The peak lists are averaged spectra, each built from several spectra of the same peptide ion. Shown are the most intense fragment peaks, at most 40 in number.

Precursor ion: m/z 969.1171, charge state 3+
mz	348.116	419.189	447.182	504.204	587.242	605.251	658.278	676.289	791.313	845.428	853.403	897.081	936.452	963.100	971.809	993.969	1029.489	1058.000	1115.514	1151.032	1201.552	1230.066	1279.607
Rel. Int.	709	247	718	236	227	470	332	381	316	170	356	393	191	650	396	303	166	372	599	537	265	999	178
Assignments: b_3 = 348.116, a_4 = 419.189, b_4 = 447.182, b_5 = 504.204, b_6-H2O = 587.242, b_6 = 605.251, b_7-H2O = 658.278, b_7 = 676.289, b_8 = 791.313, y_7 = 845.428, y_25+++ = 853.403, y_26+++ = 897.081, y_17++ = 936.452, prec-H2O+++ = 963.100, y_18++ = 993.969, y_19++ = 1029.489, y_20++ = 1058.000, y_21++ = 1115.514, y_22++ = 1151.032, b_24++ = 1201.552, y_24++ = 1230.066, y_25++ = 1279.607
Call: SEMVGTADGADSSSIVDTTHVLLDEAER - very likely
PTMs: none; Monoisotopic mass: 2904.3295 Da; Matched intensity: 96%

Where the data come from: The origin of the sample is Zea mays. Tandem mass spectra were obtained by CID.